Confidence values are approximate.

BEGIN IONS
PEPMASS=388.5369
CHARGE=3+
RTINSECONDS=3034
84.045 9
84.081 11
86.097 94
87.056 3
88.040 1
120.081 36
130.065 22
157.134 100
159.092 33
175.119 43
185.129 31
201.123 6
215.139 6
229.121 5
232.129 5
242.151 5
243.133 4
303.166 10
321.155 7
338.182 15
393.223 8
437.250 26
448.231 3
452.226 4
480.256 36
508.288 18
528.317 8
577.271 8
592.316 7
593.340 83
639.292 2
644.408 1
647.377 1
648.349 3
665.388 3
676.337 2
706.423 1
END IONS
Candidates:
* QLNNWAVYR - high, 99%
Molecular formula: C53H78N16O14; Calculated monoisotopic mass: 1162.5883 Da; Mass error: +0.5 ppm; Protein match: Structural maintenance of chromosomes flexible hinge domain-containing protein 1 (Smchd1, Q6P5D8); Protein positions: 193-201; Taxon: Mus musculus; Observed mass: 1162.589 Da; Order not fixed by the main ion series: Q1-L2, N3-W5
Annotated peaks:
imm(L/I): 86.097
y1: 175.119
imm(W): 159.092
y3: 437.250
y4: 508.288
y2: 338.182
imm(Q-NH3): 84.045
y2-NH3: 321.155
b2: 242.151
b4-H2O: 452.226
imm(N): 87.056
b5-NH3: 639.292

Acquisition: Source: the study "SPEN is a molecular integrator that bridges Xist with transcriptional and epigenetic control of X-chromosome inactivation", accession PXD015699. Sample species: Mus musculus. Experimental condition: material: nuclear extract; extract: GFP-trap immunoprecipitate. Proteins were proteolysed with trypsin. Spectra from Q Exactive HF-X, fragmentation method HCD.